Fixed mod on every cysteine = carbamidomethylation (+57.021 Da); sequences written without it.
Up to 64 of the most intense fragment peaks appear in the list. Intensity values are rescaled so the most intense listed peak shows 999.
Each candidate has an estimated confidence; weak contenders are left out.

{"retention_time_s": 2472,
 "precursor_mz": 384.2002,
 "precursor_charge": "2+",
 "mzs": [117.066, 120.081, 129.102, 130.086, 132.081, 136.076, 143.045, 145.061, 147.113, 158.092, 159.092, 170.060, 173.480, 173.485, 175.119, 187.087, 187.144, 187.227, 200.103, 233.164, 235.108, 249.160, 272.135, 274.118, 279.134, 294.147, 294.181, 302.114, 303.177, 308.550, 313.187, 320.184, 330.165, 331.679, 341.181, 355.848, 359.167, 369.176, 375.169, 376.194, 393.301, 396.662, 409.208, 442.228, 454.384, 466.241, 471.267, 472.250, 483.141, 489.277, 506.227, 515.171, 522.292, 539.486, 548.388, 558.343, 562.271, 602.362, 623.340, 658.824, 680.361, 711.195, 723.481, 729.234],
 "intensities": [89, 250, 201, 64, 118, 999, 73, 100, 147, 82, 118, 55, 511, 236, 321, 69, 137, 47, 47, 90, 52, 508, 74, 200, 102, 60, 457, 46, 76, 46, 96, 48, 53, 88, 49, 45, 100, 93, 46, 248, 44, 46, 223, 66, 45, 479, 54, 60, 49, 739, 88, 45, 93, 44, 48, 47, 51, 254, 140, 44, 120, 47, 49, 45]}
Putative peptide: SGTIDFK
How sure: 0.99
Other contenders: none close
Mods: none
Formula: C34H54N8O12
Precursor mass error: -0.4 ppm
Share of listed intensity explained: 22%
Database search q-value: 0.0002
Source protein: EF-hand domain-containing protein (CHLRE_16g650750v5, A0A2K3CSU1)
Location: 84-90
Species: Chlamydomonas reinhardtii
Measured neutral mass: 766.386 Da
Residues whose order the peaks leave open: none
Ions assigned: 294.181 y2 | 120.081 immonium F | 409.208 y3 | 129.102 y1-H2O | 147.113 y1 | 623.340 y5 | 680.361 y6 | 145.061 b2 | 522.292 y4 | 117.066 a2 | 331.679 y6-H2O²⁺ | 130.086 y1-NH3 | 341.181 b4-H2O

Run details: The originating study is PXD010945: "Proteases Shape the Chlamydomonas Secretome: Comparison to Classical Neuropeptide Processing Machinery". Taxon: Chlamydomonas reinhardtii. Experimental condition: material: soluble secretome of mating gametes; extract: SDS-PAGE gel slice, tryptic digest. Proteins were proteolysed with trypsin. How were the spectra acquired? On Orbitrap Fusion, using HCD.